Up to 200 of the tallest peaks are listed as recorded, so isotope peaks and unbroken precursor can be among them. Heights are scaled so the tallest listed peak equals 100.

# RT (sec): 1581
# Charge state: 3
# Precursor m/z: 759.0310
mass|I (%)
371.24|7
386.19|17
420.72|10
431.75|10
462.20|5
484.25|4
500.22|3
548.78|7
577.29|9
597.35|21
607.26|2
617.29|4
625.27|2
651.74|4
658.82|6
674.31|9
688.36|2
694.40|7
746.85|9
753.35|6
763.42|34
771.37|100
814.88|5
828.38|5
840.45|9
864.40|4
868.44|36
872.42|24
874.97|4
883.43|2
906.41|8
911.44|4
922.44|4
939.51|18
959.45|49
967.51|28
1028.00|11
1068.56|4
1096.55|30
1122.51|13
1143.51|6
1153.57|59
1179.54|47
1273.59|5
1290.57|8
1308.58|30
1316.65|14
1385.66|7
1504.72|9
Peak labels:
617.29,y5
674.31,y6
771.37,y7
386.19,y7++
872.42,y8
959.45,y9
1122.51,y10
1179.54,y11
1308.58,y12
371.24,b3
694.40,b6
868.44,b7
967.51,b8
484.25,b8++
1096.55,b9
548.78,b9++
1153.57,b10
577.29,b10++
1316.65,b11
658.82,b11++
1504.72,b13
1290.57,y12-H2O
1385.66,b12-H2O
840.45,a7
939.51,a8
1068.56,a9
753.35,precursor-NH3+++
462.20,int. PGGYS
500.22,int. EPC(pam)V
625.27,int. PGGYSY
Proposed peptide: TLRPEPC(pam)VEGYSTPGGYSYK, probability 0.90
PTMs: propionamide on C7
Chemical formula: C101H151N25O33S
Error: +3.7 ppm
Share of listed intensity explained: 79%
Order taken from the database: T1-R3, P4-P6, G16-K20

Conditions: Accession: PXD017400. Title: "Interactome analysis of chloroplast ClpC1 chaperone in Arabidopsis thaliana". Sample species: Arabidopsis thaliana. Recorded for this sample: material: rosette leaf, StrepTactin affinity eluate. The digest was prepared with trypsin. Mass spectrometer used: Q Exactive.